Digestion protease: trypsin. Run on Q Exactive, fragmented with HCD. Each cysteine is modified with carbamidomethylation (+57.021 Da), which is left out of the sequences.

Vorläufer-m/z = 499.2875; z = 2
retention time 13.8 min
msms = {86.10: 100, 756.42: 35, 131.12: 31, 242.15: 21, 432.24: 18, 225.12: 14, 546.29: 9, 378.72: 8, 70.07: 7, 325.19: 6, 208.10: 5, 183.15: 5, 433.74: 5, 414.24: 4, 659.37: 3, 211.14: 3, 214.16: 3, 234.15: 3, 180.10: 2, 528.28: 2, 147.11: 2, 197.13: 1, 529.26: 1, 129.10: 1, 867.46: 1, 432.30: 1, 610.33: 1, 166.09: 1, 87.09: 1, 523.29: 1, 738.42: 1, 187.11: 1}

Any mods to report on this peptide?
No, there is none to report.

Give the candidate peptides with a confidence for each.
IQPLNPTSK (0.99)

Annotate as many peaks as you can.
147.11 is y1+ +K; 234.15 is y2+ +S; 432.24 is y4+ +PT; 546.29 is y5+ +N; 659.37 is y6+ +L; 756.42 is y7+ +P; 378.72 is y7++; 242.15 is b2+ +IQ; 129.10 is y1-H2O+; 414.24 is y4-H2O+; 528.28 is y5-H2O+; 529.26 is y5-NH3+; 867.46 is y8-NH3+; 433.74 is y8-H2O++; 225.12 is b2-NH3+; 214.16 is a2+; 183.15 is internal PL-CO; 211.14 is internal PL; 325.19 is internal PLN; 70.07 is imm(P); 86.10 is imm(L/I)

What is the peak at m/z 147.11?
The identity of the m/z 147.11 peak is y1+: the last residue (K), charge 1+.